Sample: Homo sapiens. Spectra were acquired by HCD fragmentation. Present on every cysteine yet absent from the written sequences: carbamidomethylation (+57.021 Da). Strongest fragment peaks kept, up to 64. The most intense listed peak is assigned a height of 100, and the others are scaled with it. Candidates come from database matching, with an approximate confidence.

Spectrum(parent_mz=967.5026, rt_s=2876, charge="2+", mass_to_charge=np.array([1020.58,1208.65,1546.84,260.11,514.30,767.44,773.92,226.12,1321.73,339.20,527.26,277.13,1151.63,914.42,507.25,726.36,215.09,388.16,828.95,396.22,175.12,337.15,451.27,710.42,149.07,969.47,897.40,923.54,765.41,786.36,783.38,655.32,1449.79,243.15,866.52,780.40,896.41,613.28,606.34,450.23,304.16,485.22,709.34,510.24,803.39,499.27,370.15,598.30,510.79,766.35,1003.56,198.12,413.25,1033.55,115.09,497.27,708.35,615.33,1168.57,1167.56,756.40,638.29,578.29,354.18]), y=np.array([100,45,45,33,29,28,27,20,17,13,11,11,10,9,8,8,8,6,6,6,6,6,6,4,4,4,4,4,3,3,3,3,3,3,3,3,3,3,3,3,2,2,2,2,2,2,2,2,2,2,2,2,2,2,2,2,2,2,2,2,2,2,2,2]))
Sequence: GAMQPQLGMPGVGPVPLER, 0.99
Modified residues: none; Molecular formula: C84H140N24O24S2; Mass error: -0.4 ppm; Explained intensity: 84%; Source protein: Cleavage stimulation factor subunit 2 tau variant (CSTF2T, Q9H0L4); Protein's organism: Homo sapiens; Residues the ladder does not order: G1-M3, G11-V12, P14-V15, P16-L17
Annotation:
175.12  y1
198.12  internal QP-CO
226.12  internal QP
260.11  b3
304.16  y2
339.20  internal PQL
354.18  internal QPQ
370.15  b4-H2O
388.16  b4
396.22  internal PQLG
485.22  b5
497.27  y4-NH3
510.79  y10^2
514.30  y4
527.26  internal PQLGM
613.28  b6
708.35  b7-H2O
709.34  b7-NH3
710.42  y6
726.36  b7
765.41  y15-NH3^2
766.35  b8-NH3
767.44  y7
773.92  y15^2
783.38  b8
828.95  y16-H2O^2
896.41  b9-H2O
897.40  b9-NH3
914.42  b9
923.54  y9
1003.56  y10-NH3
1020.58  y10
1151.63  y11
1167.56  b12
1168.57  b12 iso1
1208.65  y12
1321.73  y13
1449.79  y14
1546.84  y15